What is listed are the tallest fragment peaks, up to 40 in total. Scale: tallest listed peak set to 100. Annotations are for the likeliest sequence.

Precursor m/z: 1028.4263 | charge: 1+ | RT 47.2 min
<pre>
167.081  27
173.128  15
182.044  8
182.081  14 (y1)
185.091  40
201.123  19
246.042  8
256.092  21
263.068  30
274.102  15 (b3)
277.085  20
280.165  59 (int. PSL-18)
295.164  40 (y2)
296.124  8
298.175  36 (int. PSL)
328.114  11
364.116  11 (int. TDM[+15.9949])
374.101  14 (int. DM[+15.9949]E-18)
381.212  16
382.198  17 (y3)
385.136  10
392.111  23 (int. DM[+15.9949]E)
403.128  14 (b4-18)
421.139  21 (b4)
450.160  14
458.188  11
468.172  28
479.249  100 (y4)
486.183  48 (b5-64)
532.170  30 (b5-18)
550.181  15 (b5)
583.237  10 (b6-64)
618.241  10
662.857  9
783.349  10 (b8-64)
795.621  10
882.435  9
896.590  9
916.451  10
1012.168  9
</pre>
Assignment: GTDM[+15.9949]EPSLY [0.99]
PTMs: oxidation on M4 | Error: +2.1 ppm | Bond coverage: 6 of 8 | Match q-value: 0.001 | Organism: Homo sapiens | Precursor neutral mass: 1027.419 Da

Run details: Biological source: Homo sapiens. The peptides went into the measurement without being digested by a protease. Mass spectrometer: Orbitrap Fusion Lumos.